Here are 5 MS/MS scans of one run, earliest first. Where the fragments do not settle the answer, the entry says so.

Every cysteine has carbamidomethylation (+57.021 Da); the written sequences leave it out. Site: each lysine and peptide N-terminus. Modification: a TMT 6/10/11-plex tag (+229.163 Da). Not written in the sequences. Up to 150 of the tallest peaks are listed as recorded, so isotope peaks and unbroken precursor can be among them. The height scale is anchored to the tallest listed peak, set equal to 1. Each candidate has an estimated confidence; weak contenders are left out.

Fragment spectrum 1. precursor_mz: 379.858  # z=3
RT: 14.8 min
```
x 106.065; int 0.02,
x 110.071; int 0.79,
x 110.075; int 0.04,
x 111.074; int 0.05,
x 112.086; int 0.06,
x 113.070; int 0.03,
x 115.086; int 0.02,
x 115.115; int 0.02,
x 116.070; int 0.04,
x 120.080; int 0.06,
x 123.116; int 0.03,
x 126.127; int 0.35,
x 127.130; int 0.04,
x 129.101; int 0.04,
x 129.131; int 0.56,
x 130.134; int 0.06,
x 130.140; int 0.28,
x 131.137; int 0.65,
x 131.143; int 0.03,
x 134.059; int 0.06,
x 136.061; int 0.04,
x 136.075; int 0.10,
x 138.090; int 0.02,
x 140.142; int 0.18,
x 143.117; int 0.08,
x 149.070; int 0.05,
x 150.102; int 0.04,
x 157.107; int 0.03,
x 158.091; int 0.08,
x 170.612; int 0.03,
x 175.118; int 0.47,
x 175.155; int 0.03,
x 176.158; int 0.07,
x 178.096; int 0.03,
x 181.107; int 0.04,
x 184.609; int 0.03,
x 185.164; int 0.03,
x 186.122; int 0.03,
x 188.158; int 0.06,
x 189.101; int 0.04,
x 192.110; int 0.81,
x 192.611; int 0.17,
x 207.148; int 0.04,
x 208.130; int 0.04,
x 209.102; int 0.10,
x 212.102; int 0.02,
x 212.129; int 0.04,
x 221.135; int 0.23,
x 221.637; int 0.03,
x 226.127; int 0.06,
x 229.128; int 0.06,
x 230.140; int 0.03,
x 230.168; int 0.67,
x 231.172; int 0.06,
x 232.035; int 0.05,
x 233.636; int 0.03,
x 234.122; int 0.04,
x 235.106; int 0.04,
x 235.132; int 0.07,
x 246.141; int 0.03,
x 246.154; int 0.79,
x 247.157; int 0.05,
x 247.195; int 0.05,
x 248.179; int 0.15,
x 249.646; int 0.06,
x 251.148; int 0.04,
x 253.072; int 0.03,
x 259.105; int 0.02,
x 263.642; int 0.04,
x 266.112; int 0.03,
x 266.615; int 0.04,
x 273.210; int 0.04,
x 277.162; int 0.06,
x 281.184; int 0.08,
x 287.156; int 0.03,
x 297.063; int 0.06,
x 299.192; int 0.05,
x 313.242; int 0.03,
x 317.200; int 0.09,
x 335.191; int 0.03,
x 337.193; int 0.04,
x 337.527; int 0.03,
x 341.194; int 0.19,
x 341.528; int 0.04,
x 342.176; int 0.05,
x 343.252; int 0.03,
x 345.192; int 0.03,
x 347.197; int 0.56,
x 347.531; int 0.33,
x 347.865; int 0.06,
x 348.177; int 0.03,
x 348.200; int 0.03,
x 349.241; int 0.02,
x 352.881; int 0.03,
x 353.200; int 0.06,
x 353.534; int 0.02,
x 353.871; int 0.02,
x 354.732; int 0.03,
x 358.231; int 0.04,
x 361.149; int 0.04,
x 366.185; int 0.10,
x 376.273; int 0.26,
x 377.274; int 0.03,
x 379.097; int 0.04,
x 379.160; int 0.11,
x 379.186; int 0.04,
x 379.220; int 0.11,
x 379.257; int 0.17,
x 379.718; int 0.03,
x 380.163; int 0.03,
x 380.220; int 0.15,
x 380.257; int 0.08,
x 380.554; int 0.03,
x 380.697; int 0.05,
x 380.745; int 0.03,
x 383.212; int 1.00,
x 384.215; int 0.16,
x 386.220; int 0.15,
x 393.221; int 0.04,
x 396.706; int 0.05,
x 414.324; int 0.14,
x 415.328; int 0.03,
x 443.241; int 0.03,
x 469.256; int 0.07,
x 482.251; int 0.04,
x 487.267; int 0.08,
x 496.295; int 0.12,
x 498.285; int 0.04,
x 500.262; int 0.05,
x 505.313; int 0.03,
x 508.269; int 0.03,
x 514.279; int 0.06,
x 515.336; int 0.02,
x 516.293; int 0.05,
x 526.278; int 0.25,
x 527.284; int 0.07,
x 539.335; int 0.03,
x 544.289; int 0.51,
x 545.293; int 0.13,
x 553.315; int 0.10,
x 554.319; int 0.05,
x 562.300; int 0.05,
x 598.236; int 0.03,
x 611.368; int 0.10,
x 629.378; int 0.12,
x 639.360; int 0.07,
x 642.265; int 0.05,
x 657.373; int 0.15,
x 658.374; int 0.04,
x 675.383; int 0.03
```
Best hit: SST[Phospho]GLHAR - 50%; or SS[Phospho]TGLHAR - 45%
Source protein: Phosphocarrier protein HPr (CA_C1820, Q97I34)
Peak annotations (first sequence):
  110.071 immonium H
  111.074 immonium H M+1
  112.086 immonium R-NH3
  126.127 reporter
  127.130 reporter
  129.131 reporter
  130.134 reporter
  130.140 reporter
  131.137 reporter
  131.143 reporter
  157.107 y1-H2O+
  158.091 y1-NH3+
  175.118 y1+
  181.107 int(HA-CO)
  192.110 y3++
  192.611 y3++ M+1
  209.102 int(HA)
  229.128 y2-NH3+
  230.168 intact tag
  231.172 intact tag M+1
  246.154 y2+
  247.157 y2+ M+1
  251.148 int(LH)
  277.162 y5++
  317.200 b1+
  347.197 parent-H3PO4+++
  347.531 parent-H3PO4+++ M+1
  347.865 parent-H3PO4+++ M+2
  348.200 parent-H3PO4+++ M+3
  366.185 y3-NH3+
  383.212 y3+
  384.215 y3+ M+1
  386.220 b2-H2O+
  487.267 b3-H3PO4+
  496.295 y4+
  544.289 b4-H3PO4+
  545.293 b4-H3PO4+ M+1
  553.315 y5+
  554.319 y5+ M+1
  642.265 b4+
  657.373 b5-H3PO4+
  658.374 b5-H3PO4+ M+1

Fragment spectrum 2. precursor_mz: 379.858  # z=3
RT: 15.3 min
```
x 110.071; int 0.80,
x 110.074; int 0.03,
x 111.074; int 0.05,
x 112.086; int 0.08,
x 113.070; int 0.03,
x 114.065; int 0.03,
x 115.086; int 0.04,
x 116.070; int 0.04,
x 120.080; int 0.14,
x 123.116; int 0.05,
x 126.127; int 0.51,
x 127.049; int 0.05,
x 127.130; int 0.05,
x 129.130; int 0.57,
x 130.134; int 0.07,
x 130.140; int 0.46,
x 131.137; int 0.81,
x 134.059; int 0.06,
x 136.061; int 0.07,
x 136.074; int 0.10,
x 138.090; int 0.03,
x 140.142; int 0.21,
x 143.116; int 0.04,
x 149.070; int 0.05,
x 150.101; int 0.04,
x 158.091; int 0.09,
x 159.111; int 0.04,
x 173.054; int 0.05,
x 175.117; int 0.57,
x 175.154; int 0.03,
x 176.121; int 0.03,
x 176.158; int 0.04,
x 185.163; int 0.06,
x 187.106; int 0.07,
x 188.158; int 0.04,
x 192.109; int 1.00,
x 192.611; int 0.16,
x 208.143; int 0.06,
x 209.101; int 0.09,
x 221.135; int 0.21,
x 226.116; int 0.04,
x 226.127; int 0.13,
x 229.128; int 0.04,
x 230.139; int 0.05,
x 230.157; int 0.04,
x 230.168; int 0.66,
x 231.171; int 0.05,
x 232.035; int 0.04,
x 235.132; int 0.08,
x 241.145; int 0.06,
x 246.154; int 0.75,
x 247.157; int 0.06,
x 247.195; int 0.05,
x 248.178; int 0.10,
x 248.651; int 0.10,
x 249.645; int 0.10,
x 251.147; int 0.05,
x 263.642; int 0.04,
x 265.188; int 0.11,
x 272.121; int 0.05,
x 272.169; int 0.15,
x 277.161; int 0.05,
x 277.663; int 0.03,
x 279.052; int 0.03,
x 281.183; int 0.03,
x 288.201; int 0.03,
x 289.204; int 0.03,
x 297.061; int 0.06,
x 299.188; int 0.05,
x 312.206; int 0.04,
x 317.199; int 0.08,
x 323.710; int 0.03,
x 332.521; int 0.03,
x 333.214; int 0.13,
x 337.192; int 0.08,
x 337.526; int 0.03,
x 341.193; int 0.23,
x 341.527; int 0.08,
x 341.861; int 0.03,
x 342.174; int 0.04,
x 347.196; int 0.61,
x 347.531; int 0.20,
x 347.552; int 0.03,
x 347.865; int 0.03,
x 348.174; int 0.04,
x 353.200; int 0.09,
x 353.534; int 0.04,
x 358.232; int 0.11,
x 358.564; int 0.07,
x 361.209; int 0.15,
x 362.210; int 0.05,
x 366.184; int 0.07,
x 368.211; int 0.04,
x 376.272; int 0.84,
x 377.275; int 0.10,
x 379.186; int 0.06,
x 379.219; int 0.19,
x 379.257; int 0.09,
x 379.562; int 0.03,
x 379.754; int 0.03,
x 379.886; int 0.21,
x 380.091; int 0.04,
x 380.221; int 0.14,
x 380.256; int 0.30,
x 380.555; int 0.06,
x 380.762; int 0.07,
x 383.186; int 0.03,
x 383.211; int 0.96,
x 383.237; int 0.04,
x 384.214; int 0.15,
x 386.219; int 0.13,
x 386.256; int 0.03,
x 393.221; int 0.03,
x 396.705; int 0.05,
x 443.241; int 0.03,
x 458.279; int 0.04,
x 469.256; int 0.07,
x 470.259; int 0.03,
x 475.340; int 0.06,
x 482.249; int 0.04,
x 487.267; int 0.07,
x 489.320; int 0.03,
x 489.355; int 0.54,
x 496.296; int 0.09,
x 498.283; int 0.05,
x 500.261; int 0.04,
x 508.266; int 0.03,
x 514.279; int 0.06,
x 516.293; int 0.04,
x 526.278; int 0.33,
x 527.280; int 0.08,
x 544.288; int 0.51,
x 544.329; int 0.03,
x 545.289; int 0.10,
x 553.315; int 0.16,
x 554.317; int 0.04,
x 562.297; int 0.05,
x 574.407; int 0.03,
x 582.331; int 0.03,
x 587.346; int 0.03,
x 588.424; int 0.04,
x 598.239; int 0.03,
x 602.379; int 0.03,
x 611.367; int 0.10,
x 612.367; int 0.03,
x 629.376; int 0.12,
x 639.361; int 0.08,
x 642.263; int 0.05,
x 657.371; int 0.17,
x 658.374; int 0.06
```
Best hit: SS[Phospho]TGLHAR - 50%; or SST[Phospho]GLHAR - 45%; or S[Phospho]STGLHAR - 5%
Source protein: Phosphocarrier protein HPr (CA_C1820, Q97I34)
Peak annotations (first sequence):
  110.071 immonium H
  111.074 immonium H M+1
  112.086 immonium R-NH3
  126.127 reporter
  127.130 reporter
  129.130 reporter
  130.134 reporter
  130.140 reporter
  131.137 reporter
  158.091 y1-NH3+
  175.117 y1+
  176.121 y1+ M+1
  192.109 y3++
  192.611 y3++ M+1
  209.101 int(HA)
  229.128 y2-NH3+
  230.168 intact tag
  231.171 intact tag M+1
  246.154 y2+
  247.157 y2+ M+1
  248.651 y4++
  251.147 int(LH)
  277.161 y5++
  277.663 y5++ M+1
  289.204 a1+
  317.199 b1+
  347.196 parent-H3PO4+++
  347.531 parent-H3PO4+++ M+1
  347.865 parent-H3PO4+++ M+2
  366.184 y3-NH3+
  383.211 y3+
  384.214 y3+ M+1
  386.219 b2-H3PO4+
  487.267 b3-H3PO4+
  496.296 y4+
  544.288 b4-H3PO4+
  545.289 b4-H3PO4+ M+1
  553.315 y5+
  554.317 y5+ M+1
  642.263 b4+
  657.371 b5-H3PO4+
  658.374 b5-H3PO4+ M+1

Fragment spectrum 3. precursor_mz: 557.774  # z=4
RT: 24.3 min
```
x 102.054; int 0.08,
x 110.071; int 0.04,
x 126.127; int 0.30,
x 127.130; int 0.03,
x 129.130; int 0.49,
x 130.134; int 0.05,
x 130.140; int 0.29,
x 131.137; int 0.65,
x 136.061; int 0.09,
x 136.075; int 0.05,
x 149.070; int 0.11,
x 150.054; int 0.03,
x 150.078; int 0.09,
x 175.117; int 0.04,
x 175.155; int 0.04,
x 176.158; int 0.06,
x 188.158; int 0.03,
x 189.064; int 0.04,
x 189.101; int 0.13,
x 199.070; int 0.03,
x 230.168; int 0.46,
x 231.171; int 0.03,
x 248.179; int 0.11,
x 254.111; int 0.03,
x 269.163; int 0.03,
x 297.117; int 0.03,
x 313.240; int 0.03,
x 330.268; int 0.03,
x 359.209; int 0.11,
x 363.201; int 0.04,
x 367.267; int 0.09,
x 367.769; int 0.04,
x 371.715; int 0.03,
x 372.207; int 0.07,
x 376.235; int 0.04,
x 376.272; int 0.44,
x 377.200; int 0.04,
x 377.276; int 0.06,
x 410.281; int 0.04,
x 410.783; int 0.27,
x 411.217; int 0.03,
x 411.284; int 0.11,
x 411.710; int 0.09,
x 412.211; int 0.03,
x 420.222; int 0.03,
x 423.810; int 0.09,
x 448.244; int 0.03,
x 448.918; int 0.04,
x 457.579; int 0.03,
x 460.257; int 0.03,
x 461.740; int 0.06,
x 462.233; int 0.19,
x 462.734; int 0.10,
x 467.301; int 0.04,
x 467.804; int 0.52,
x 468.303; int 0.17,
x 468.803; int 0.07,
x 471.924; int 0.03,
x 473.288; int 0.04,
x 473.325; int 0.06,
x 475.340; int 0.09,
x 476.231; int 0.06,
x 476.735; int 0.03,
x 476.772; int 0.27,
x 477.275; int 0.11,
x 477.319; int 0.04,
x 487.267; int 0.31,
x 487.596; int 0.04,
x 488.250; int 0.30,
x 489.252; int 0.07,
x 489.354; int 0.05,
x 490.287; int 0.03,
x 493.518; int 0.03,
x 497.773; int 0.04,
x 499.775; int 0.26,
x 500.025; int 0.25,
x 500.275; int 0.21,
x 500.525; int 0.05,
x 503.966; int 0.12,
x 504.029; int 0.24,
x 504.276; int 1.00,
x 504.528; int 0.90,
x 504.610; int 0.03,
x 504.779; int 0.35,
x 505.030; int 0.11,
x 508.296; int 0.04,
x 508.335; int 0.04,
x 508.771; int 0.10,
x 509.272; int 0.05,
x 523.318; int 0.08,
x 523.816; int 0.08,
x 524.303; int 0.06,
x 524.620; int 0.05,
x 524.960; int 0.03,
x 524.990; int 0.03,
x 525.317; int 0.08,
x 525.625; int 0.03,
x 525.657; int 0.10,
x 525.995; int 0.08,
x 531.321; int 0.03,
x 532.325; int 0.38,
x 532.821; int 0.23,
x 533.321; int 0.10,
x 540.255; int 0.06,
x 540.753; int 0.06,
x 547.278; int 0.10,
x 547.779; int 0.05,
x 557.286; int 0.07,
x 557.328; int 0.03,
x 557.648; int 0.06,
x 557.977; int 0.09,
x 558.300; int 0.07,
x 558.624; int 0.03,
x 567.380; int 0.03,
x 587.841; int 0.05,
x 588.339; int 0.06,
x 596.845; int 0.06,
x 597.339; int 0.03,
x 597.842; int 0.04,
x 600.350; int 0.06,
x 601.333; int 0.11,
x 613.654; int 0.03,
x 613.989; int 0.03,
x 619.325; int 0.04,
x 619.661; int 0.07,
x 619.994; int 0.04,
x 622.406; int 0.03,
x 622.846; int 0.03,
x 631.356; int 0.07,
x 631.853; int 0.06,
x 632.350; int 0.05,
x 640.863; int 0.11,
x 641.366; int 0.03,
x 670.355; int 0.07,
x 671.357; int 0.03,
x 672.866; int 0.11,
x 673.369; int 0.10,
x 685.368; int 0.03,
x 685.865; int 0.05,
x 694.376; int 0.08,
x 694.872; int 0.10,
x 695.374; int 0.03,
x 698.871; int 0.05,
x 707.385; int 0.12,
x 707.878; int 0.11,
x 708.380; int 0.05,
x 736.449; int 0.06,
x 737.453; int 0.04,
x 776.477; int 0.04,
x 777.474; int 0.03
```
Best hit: EQ[Deamidated]LS[Phospho]T[Phospho]SEENSKK - 50%; or EQLS[Phospho]TS[Phospho]EENSKK as its M+1 isotope - 15%; or EQLST[Phospho]S[Phospho]EENSKK as its M+1 isotope - 15%; or something unlisted - 20%
Peak annotations (first sequence):
  102.054 immonium E
  126.127 reporter
  127.130 reporter
  129.130 reporter
  130.134 reporter
  130.140 reporter
  131.137 reporter
  230.168 intact tag
  231.171 intact tag M+1
  359.209 b1+
  367.267 y2++
  367.769 y2++ M+1
  376.272 y1+
  377.276 y1+ M+1
  410.783 y3++
  411.284 y3++ M+1
  460.257 a2+
  467.804 y4++
  468.303 y4++ M+1
  468.803 y4++ M+2
  488.250 b2+
  489.252 b2+ M+1
  523.318 y5-H2O++
  523.816 y5-NH3++
  532.325 y5++
  587.841 y6-H2O++
  588.339 y6-H2O++ M+1
  596.845 y6++
  601.333 b3+
  631.356 y7-H2O++
  631.853 y7-H2O++ M+1
  632.350 y7-H2O++ M+2
  670.355 b4-H3PO4+
  671.357 b4-H3PO4+ M+1

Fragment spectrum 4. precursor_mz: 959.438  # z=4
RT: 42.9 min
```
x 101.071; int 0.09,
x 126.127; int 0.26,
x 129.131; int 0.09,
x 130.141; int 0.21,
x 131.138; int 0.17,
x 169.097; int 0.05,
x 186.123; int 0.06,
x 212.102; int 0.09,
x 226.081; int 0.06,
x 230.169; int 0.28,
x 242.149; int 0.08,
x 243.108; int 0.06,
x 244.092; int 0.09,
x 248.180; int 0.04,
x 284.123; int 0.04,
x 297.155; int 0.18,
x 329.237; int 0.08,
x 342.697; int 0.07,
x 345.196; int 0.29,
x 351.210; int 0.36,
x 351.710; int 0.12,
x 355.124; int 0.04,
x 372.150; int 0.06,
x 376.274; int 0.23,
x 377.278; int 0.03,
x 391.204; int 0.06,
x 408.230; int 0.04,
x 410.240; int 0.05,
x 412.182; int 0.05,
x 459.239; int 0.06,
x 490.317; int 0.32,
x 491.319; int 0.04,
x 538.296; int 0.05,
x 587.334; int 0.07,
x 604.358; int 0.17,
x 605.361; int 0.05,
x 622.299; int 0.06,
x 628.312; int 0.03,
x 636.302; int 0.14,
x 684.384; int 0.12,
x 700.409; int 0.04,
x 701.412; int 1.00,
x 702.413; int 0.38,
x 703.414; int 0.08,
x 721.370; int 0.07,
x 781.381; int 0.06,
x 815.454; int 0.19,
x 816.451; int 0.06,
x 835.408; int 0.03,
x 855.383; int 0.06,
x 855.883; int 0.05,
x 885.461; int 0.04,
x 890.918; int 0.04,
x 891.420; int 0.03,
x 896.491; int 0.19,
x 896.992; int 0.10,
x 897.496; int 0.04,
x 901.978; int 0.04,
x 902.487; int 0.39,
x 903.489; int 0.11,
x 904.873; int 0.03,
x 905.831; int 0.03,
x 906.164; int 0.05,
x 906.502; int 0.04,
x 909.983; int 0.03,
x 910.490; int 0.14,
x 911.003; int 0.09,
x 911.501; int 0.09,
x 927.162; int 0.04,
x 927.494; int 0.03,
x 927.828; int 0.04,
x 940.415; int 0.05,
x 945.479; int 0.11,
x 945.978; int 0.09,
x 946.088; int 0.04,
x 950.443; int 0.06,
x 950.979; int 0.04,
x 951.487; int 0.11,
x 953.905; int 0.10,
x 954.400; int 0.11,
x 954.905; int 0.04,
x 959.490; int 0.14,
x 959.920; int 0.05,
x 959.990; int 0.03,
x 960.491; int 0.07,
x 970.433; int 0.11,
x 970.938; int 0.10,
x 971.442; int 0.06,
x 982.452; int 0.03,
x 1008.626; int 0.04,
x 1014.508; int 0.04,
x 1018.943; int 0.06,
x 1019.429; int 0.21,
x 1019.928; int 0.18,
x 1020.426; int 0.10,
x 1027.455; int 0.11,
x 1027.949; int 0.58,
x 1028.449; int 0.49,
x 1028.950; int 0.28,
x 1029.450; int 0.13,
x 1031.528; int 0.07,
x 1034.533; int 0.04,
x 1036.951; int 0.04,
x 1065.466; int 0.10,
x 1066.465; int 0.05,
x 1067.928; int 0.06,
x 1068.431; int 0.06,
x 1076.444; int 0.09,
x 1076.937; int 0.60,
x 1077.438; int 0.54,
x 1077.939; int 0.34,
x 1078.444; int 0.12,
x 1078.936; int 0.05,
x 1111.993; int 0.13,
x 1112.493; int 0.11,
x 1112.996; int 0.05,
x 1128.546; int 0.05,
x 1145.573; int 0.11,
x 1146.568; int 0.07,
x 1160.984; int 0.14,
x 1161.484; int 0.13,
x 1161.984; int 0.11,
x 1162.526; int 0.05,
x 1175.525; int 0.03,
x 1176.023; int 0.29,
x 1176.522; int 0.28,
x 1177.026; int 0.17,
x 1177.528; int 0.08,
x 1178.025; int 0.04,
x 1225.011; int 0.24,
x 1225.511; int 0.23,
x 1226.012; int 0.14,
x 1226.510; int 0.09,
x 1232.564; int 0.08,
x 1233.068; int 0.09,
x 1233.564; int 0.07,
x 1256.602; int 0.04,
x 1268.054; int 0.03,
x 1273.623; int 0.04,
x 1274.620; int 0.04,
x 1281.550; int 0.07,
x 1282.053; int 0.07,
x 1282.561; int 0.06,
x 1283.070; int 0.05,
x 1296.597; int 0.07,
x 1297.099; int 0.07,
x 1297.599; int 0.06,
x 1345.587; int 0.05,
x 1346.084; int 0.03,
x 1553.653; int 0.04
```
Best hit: N[Deamidated]NYVNDDEEFT[Phospho]RVMDPAQIQNESNPNNK - 85%; or NN[Deamidated]YVNDDEEFT[Phospho]RVMDPAQIQNESNPNNK - 5%
Molecular formula: C152[13C]8H247N42[15N]2O61PS | Source protein: Probable serine/threonine-protein kinase CA_C1728 (CA_C1728, Q97IC2) | Order taken from the database: F10-R12, P16-A17
Peak annotations (first sequence):
  101.071 immonium Q
  126.127 reporter
  129.131 reporter
  130.141 reporter
  131.138 reporter
  169.097 int(PA)
  212.102 int(NP)
  226.081 int(NE-H2O)
  230.169 intact tag
  242.149 int(QI)
  243.108 int(QN)
  244.092 int(NE)
  284.123 int(DPA)
  297.155 int(PAQ)
  342.697 y4-NH3++
  345.196 b1+
  351.210 y4++
  351.710 y4++ M+1
  372.150 int(QNE)
  376.274 y1+
  377.278 y1+ M+1
  408.230 y5++
  410.240 int(PAQI)
  412.182 int(DPAQ)
  459.239 b2+
  490.317 y2+
  491.319 y2+ M+1
  538.296 int(PAQIQ)
  587.334 y3-NH3+
  604.358 y3+
  605.361 y3+ M+1
  622.299 b3+
  628.312 y9-H2O++
  684.384 y4-NH3+
  701.412 y4+
  702.413 y4+ M+1
  703.414 y4+ M+2
  721.370 b4+
  815.454 y5+
  816.451 y5+ M+1
  835.408 b5+
  855.383 b12-H3PO4++
  855.883 b12-H3PO4++ M+1
  885.461 y6-NH3+
  902.487 y6+
  903.489 y6+ M+1
  950.443 b6+
  953.905 b13++
  954.400 b13++ M+1
  954.905 b13++ M+2
  970.433 b14-H3PO4++
  970.938 b14-H3PO4++ M+1
  971.442 b14-H3PO4++ M+2
  1014.508 y16++
  1019.429 b14++
  1019.928 b14++ M+1
  1020.426 b14++ M+2
  1027.949 b15-H3PO4++
  1028.449 b15-H3PO4++ M+1
  1028.950 b15-H3PO4++ M+2
  1029.450 b15-H3PO4++ M+3
  1031.528 y7+
  1065.466 b7+
  1066.465 b7+ M+1
  1067.928 b15-H2O++
  1068.431 b15-H2O++ M+1
  1076.937 b15++
  1077.438 b15++ M+1
  1077.939 b15++ M+2
  1078.444 b15++ M+3
  1111.993 b17-H3PO4++
  1112.493 b17-H3PO4++ M+1
  1112.996 b17-H3PO4++ M+2
  1128.546 y8-NH3+
  1145.573 y8+
  1146.568 y8+ M+1
  1160.984 b17++
  1161.484 b17++ M+1
  1161.984 b17++ M+2
  1176.023 b18-H3PO4++
  1176.522 b18-H3PO4++ M+1
  1177.026 b18-H3PO4++ M+2
  1177.528 b18-H3PO4++ M+3
  1225.011 b18++
  1225.511 b18++ M+1
  1226.012 b18++ M+2
  1226.510 b18++ M+3
  1232.564 b19-H3PO4++
  1233.068 b19-H3PO4++ M+1
  1233.564 b19-H3PO4++ M+2
  1256.602 y19++
  1273.623 y9+
  1274.620 y9+ M+1
  1281.550 b19++
  1282.053 b19++ M+1
  1282.561 b19++ M+2
  1283.070 b19++ M+3
  1296.597 b20-H3PO4++
  1297.099 b20-H3PO4++ M+1
  1297.599 b20-H3PO4++ M+2
  1345.587 b20++
  1346.084 b20++ M+1
  1553.653 b11-H3PO4+

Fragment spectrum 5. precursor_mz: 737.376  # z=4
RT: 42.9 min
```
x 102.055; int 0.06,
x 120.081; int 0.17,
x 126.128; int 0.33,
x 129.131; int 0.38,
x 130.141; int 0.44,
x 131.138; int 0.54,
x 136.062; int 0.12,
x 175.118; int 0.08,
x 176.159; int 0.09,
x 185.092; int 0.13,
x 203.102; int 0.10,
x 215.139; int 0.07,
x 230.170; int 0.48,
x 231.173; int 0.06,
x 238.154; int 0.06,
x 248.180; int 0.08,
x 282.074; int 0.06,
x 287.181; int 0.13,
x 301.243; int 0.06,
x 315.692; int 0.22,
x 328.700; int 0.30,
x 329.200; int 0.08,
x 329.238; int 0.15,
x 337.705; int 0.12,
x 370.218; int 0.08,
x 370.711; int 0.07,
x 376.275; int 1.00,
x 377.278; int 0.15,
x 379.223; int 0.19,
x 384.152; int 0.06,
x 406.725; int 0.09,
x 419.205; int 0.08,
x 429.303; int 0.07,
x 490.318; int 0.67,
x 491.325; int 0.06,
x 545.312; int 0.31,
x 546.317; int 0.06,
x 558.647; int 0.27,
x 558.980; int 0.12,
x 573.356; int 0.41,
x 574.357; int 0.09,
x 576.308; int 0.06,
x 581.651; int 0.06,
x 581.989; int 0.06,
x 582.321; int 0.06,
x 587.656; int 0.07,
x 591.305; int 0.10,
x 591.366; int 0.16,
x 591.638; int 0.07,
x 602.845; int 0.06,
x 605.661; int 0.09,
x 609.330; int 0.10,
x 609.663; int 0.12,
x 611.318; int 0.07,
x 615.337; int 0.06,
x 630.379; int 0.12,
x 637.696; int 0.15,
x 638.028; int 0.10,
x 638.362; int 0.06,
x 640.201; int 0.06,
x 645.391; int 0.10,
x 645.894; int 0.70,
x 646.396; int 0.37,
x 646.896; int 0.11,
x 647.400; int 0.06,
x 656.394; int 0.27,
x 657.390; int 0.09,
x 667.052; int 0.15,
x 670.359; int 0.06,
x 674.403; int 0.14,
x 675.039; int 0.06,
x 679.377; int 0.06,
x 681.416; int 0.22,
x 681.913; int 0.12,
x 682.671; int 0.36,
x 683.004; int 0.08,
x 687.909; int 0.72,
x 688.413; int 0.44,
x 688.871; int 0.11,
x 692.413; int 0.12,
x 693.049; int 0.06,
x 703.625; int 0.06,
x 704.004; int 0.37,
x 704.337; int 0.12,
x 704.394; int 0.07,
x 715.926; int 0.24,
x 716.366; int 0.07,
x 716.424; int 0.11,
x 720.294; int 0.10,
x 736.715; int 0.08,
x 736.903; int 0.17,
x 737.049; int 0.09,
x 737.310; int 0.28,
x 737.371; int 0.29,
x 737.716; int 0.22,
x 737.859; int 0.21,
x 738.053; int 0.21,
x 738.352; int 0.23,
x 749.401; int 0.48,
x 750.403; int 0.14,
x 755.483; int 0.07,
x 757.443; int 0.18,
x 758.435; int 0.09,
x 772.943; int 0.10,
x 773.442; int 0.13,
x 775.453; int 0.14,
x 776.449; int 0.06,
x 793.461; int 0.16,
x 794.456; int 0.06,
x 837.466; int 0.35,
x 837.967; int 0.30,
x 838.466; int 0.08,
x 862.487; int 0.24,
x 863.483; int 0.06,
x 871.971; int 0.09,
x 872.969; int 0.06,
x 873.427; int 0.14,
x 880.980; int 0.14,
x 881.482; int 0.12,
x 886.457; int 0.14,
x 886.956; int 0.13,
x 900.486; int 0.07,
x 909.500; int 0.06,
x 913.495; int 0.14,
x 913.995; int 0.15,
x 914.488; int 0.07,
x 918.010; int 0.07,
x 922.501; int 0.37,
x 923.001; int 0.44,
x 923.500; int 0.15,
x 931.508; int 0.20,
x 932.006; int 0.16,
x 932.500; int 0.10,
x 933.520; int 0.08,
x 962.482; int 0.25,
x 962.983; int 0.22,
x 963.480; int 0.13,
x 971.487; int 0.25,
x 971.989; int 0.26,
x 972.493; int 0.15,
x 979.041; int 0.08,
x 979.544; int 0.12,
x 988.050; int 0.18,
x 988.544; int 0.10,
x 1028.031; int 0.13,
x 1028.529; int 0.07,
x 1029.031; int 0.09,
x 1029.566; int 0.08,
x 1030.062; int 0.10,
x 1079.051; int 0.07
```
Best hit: VTDFGIAKAS[Phospho]NESTITTT[Phospho]NK as its M+1 isotope - 95%
Molecular formula: C113[13C]12H210N27[15N]3O46P2 | Source protein: Probable serine/threonine-protein kinase CA_C1728 (CA_C1728, Q97IC2) | Order taken from the database: T2-D3, F4-G5, S10-E12, S13-I15, T16-T18
Peak annotations:
  102.055 immonium E
  120.081 immonium F
  126.128 reporter
  129.131 reporter
  130.141 reporter
  131.138 reporter
  185.092 int(TT-H2O)
  203.102 int(TT)
  215.139 int(TI)
  230.170 intact tag
  231.173 intact tag M+1
  287.181 y3-H3PO4++
  301.243 a1+
  329.238 b1+
  337.705 y4-H3PO4++
  376.275 y1+
  377.278 y1+ M+1
  429.303 int(AK)
  490.318 y2+
  491.325 y2+ M+1
  545.312 b3+
  546.317 b3+ M+1
  573.356 y3-H3PO4+
  574.357 y3-H3PO4+ M+1
  645.894 b8++
  646.396 b8++ M+1
  646.896 b8++ M+2
  647.400 b8++ M+3
  674.403 y4-H3PO4+
  681.416 b9++
  681.913 b9++ M+1
  715.926 b10-H3PO4++
  716.424 b10-H3PO4++ M+1
  749.401 b5+
  750.403 b5+ M+1
  772.943 b11-H3PO4++
  773.442 b11-H3PO4++ M+1
  775.453 y5-H3PO4+
  837.466 b12-H3PO4++
  837.967 b12-H3PO4++ M+1
  838.466 b12-H3PO4++ M+2
  862.487 b6+
  863.483 b6+ M+1
  873.427 y5+
  880.980 b13-H3PO4++
  881.482 b13-H3PO4++ M+1
  886.457 b12++
  886.956 b12++ M+1
  931.508 b14-H3PO4++
  932.006 b14-H3PO4++ M+1
  932.500 b14-H3PO4++ M+2
  933.520 b7+
  971.487 b14-H2O++
  971.989 b14-H2O++ M+1
  972.493 b14-H2O++ M+2
  988.050 b15-H3PO4++
  988.544 b15-H3PO4++ M+1
  1028.031 b15-H2O++
  1028.529 b15-H2O++ M+1
  1029.031 b15-H2O++ M+2
  1079.051 b16-NH3++

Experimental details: The sample originates from Clostridium acetobutylicum. Phosphoproteomic comparison of Clostridium acetobutylicum strains, including a histidine kinase (bfcK) disruptant that loses biofilm formation, grown in P2 medium. Cells were sampled at 12 h (exponential) and 36 h (solventogenesis) and analysed by TMT-labelled proteomics and phosphoproteomics. Experimental condition: medium: P2 fermentation medium. Enzymatic digestion was performed using trypsin. Acquisition details: instrument Q Exactive, fragmentation HCD.